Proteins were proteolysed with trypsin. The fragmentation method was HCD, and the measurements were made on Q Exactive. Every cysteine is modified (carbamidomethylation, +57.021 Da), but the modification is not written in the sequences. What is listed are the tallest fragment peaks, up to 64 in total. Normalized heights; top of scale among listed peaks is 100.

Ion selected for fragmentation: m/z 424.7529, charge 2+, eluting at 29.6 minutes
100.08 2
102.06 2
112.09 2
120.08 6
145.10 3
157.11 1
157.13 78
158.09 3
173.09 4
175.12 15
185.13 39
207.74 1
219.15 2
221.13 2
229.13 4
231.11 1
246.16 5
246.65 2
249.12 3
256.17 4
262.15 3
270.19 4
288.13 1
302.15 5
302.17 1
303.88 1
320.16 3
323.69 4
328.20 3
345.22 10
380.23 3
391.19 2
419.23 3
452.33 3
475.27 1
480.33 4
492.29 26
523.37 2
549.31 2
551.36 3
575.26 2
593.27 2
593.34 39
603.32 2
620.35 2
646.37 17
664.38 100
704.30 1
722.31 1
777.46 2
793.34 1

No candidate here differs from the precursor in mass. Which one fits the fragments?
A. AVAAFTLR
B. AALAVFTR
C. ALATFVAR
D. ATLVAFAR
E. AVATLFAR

Chosen: C (ALATFVAR). Tally of matched b and y ions: 2 for A, 4 for B, 10 for C, 4 for D and 3 for E.

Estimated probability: 0.99
Identified fragments:
  664.38 y6
  157.13 a2
  593.34 y5
  185.13 b2
  492.29 y4
  646.37 y6-H2O
  175.12 y1
  345.22 y3
  120.08 imm. F
  302.15 internal-ATF-H2O
  246.16 y2
  323.69 y6-H2O 2+
  229.13 y2-NH3
  173.09 internal-AT
  256.17 b3
  328.20 y3-NH3
  419.23 internal-ATFV
  380.23 y7-H2O 2+
  158.09 y1-NH3
  320.16 internal-ATF
  249.12 internal-TF
  145.10 internal-AT-CO
  777.46 y7
  246.65 y4 2+
  221.13 internal-TF-CO
  112.09 imm. R-NH3
  475.27 y4-NH3
  231.11 internal-TF-H2O
  157.11 y1-H2O